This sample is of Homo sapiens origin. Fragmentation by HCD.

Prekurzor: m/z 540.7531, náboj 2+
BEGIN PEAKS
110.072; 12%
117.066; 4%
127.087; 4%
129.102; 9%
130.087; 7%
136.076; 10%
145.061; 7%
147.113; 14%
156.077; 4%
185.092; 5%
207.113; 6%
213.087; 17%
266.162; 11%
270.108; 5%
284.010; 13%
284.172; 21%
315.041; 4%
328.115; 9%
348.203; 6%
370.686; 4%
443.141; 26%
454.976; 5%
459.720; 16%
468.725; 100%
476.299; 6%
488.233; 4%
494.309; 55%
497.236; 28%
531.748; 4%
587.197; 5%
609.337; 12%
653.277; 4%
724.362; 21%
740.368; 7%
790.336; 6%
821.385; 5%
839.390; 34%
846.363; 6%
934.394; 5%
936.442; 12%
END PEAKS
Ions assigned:
y1: 147.113
y2: 284.172
y4: 494.309
y5: 609.337
y6: 724.362
y7: 839.390
y8: 936.442
y8^2: 468.725
y9^2: 497.236
b2: 145.061
b6: 587.197
b9: 934.394
y1-H2O: 129.102
y1-NH3: 130.087
y2-H2O: 266.162
y4-H2O: 476.299
y7-H2O: 821.385
y8-H2O^2: 459.720
y9-H2O^2: 488.233
a2: 117.066
p-H2O^2: 531.748
int. PD-CO: 185.092
int. PD: 213.087
int. GPD: 270.108
int. PDD: 328.115
int. PLH: 348.203
int. PDDD: 443.141
int. PDDDPL: 653.277
H immonium: 110.072
Peptide matches:
* SGPDDDPLHK 99%
PTMs: none
Molecular formula: C45H69N13O18
Taxon: Homo sapiens
Observed mass: 1079.492 Da
Order not shown by the fragments: P7-L8